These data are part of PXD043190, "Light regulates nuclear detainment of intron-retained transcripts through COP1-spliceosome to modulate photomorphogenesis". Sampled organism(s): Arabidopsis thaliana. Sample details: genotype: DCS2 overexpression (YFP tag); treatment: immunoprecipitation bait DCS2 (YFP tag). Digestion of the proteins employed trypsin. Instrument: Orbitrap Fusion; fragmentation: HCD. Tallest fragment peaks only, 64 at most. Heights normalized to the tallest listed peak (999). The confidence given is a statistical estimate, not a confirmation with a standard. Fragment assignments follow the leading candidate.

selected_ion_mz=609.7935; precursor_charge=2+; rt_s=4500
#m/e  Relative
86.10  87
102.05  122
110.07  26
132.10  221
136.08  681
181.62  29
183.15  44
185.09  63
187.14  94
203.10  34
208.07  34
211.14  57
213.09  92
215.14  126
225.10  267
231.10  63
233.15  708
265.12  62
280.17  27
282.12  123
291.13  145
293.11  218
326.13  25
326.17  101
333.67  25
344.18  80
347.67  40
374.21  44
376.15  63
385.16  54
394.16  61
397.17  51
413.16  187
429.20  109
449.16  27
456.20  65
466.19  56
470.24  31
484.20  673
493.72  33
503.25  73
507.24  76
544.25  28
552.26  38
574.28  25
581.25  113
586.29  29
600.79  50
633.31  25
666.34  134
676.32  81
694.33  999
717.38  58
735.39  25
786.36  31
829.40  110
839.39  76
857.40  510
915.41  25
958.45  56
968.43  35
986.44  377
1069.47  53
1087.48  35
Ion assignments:
86.10 → imm L/I
102.05 → imm E
110.07 → imm H
132.10 → y1
136.08 → imm Y
183.15 → internal PL-CO
203.10 → internal ET-CO
211.14 → internal PL
213.09 → internal ET-H2O
215.14 → y2-H2O
225.10 → b2
231.10 → internal ET
233.15 → y2
265.12 → internal YE-CO
282.12 → b3
291.13 → b6++
293.11 → internal YE
326.13 → internal HGM
344.18 → y3-H2O
347.67 → b7++
374.21 → internal PLY
376.15 → internal YET-H2O
385.16 → a4
394.16 → internal YET
397.17 → internal HGMA
413.16 → b4
429.20 → b8++
456.20 → a5
466.19 → b5-H2O
484.20 → b5
493.72 → b9++
503.25 → internal PLYE
507.24 → y4-H2O
544.25 → b10++
581.25 → b6
600.79 → precursor-H2O++
666.34 → a7
676.32 → b7-H2O
694.33 → b7
717.38 → y6-H2O
735.39 → y6
829.40 → a8
839.39 → b8-H2O
857.40 → b8
958.45 → a9
968.43 → b9-H2O
986.44 → b9
1069.47 → b10-H2O
1087.48 → b10
Proposed sequence: SHGMAPLYETL
Probability: 99%
Elemental formula: C54H83N13O17S
Monoisotopic mass: 1217.5751 Da
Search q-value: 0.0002
Protein match: 26S proteasome non-ATPase regulatory subunit 6 homolog (RPN7, Q93Y35)
Protein positions: 45-55
Species: Arabidopsis thaliana
Measured neutral mass: 1217.572 Da
Cleavage: one end was not made by the enzyme
Residues the ladder does not order: S1-H2